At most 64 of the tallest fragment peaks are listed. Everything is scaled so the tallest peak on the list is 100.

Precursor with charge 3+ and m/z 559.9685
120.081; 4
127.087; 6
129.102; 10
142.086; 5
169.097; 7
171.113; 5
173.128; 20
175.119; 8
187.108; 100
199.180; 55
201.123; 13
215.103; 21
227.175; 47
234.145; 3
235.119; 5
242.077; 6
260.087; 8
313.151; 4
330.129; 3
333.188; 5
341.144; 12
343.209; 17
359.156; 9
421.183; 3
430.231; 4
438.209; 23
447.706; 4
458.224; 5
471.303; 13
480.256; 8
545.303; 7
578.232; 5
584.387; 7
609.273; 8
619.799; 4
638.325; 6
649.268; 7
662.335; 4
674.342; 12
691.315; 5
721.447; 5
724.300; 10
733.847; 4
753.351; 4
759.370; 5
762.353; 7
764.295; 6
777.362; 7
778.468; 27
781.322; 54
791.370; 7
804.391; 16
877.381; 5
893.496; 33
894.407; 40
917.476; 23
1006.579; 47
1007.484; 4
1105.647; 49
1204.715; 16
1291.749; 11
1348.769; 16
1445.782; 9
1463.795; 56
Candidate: DVN[Deamidated]GSVVIDGHIKPAR
Chance of being right: 99%
Not ruled out: none close
Calculated monoisotopic mass: 1676.8846 Da | Precursor error: -0.5 ppm | Backbone bonds with an ion: 13 of 15 | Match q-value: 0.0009 | Source protein: Peptide/opine/nickel ABC uptake transporter, substrate-binding protein (NCAV_0776, A0A2K5AQR5) | Location: 742-757 | Observed mass: 1676.884 Da | Residues whose order the peaks leave open: D1-V2, P14-A15
Fragment ions: 169.10 is int(PA), 175.12 is y1, 187.11 is a2, 215.10 is b2, 242.08 is int(N[Deamidated]GS-H2O), 260.09 is int(N[Deamidated]GS), 330.13 is b3, 343.21 is y3, 359.16 is int(VN[Deamidated]GS), 471.30 is y4, 584.39 is y5, 721.45 is y6, 778.47 is y7, 893.50 is y8, 1006.58 is y9, 1105.65 is y10, 1204.72 is y11, 1291.75 is y12, 1348.77 is y13, 1445.78 is y14-H2O, 1463.80 is y14

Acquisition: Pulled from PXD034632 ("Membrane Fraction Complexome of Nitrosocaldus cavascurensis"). The biological material was derived from Candidatus Nitrosocaldus cavascurensis. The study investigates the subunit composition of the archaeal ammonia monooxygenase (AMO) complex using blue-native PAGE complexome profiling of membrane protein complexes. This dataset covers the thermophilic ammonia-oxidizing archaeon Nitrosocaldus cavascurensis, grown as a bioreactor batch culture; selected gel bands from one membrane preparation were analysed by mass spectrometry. Recorded for this sample: material: cell membrane fraction; medium: freshwater medium with 1 mM ammonium chloride and 1 mM pyruvate; setting: bioreactor batch culture at 68 °C, pH 7.0; extract: n-dodecyl-beta-D-maltoside solubilized membrane proteins, blue-native PAGE gel bands. The enzyme used for digestion was trypsin. What were the spectra measured on? Q Exactive HF. Processing: isotope clusters collapsed and converted to charge 1; other peaks left as measured.